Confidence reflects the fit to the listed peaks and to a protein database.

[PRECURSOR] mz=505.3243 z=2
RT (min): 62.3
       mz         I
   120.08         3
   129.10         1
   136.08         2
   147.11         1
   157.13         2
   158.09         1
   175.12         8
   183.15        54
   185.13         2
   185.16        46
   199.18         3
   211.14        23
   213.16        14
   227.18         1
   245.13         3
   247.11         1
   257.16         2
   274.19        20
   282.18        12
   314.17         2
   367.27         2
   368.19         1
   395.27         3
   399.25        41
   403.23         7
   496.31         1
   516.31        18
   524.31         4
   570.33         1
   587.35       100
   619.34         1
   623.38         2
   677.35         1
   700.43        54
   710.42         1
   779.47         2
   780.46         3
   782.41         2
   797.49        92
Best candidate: IVPLALEVR
Match confidence: almost certain
Elemental formula: C47H84N12O12; Monoisotopic mass: 1008.6332 Da; Mass error: +0.9 ppm; Share of listed intensity explained: 95%; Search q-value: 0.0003; Observed mass: 1008.634 Da; Stretches of unproven order: I1-V2
Peaks accounted for:
m/z 157.13: LA-CO internal
m/z 158.09: y1-NH3+
m/z 175.12: y1+
m/z 183.15: PL-CO internal
m/z 185.13: LA internal
m/z 185.16: a2+
m/z 211.14: PL internal
m/z 213.16: b2+
m/z 257.16: y2-NH3+
m/z 274.19: y2+
m/z 282.18: PLA internal
m/z 314.17: ALE internal
m/z 395.27: PLAL internal
m/z 399.25: y7++
m/z 403.23: y3+
m/z 516.31: y4+
m/z 524.31: PLALE internal
m/z 570.33: y5-NH3+
m/z 587.35: y5+
m/z 623.38: PLALEV internal
m/z 700.43: y6+
m/z 779.47: y7-H2O+
m/z 780.46: y7-NH3+
m/z 797.49: y7+

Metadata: Peptides were produced with trypsin as the protease. How were the spectra acquired? On Orbitrap Exploris 480, using HCD.